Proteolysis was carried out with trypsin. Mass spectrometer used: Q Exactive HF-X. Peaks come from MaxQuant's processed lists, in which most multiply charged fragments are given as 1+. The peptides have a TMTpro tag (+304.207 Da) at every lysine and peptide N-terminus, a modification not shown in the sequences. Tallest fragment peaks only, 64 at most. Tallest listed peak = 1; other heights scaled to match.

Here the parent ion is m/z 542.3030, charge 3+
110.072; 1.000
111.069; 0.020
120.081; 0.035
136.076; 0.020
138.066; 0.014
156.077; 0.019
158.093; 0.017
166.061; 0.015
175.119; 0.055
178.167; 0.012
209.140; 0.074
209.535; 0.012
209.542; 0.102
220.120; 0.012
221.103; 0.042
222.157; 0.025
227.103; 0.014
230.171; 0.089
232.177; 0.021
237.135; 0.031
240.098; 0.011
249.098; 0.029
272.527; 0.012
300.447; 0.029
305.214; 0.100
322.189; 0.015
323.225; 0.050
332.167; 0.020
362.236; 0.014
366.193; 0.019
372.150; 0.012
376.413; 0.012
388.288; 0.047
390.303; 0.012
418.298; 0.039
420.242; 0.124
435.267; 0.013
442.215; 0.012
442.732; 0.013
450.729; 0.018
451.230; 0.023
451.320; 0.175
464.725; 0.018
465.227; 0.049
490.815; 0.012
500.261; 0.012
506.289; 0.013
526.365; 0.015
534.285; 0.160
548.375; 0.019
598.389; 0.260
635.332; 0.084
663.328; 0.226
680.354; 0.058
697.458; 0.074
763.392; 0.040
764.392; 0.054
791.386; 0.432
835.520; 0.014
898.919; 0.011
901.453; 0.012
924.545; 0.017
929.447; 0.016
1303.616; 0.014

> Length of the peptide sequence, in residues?
8 residues long.

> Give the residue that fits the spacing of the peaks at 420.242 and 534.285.
Gap of 114.043 observed, consistent with residue mass 114.043 for asparagine (N).

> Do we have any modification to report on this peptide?
No, none to report.

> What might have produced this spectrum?
DNEQHVFK [99%]

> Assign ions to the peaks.
451.320: y1 +K
598.389: y2 +F
697.458: y3 +V
420.242: b1 +D
534.285: b2 +N
663.328: b3 +E
791.386: b4 +Q
464.725: b5++ +H
506.289: a2
635.332: a3
763.392: a4
209.140: int. HV-CO
237.135: int. HV
372.150: int. NEQ
110.072: imm(H)
120.081: imm(F)
305.214: cleaved tag

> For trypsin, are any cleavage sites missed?
No.